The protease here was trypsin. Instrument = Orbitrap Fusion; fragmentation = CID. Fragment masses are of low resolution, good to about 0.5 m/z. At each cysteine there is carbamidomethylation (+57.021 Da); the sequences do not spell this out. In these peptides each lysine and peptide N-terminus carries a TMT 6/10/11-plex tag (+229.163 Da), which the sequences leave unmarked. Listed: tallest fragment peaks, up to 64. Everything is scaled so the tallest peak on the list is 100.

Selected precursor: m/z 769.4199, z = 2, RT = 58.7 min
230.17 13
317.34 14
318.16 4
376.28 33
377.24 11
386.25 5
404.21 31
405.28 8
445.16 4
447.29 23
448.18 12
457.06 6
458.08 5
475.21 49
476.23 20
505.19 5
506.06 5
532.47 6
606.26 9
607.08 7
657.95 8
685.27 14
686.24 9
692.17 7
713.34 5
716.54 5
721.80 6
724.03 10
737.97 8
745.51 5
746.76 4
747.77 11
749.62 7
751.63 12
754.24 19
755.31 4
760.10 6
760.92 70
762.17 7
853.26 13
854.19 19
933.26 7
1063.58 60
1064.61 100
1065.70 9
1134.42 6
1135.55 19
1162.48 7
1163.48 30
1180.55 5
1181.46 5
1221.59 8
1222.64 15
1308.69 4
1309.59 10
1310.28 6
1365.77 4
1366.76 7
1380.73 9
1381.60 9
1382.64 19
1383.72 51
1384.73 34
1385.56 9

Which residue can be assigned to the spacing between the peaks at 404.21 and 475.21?
Observed difference: 71.00. Matching residue: alanine (A). Residue mass: 71.04.

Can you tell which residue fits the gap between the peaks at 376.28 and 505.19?
The gap amounts to 128.91; the matching residue is glutamate (E) at residue mass 129.04.

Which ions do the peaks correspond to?
1063.58 y(7), 475.21 b(3), 376.28 y(1), 404.21 b(2), 447.29 a(3), 476.23 b(3) iso1, 685.27 b(5), 317.34 b(1), 853.26 y(5), 377.24 y(1) iso1, 606.26 y(3), 405.28 b(2) iso1, 1221.59 y(9), 1162.48 b(9), 532.47 y(7)²⁺, 386.25 b(2)-H2O, 505.19 y(2)

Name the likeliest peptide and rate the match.
SSAPLSCTEK (near certain, 99%)

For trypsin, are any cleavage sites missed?
None.

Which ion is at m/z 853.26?
Assignment for m/z 853.26: y(5), i.e. the last 5 residues (SCTEK), charge 1+.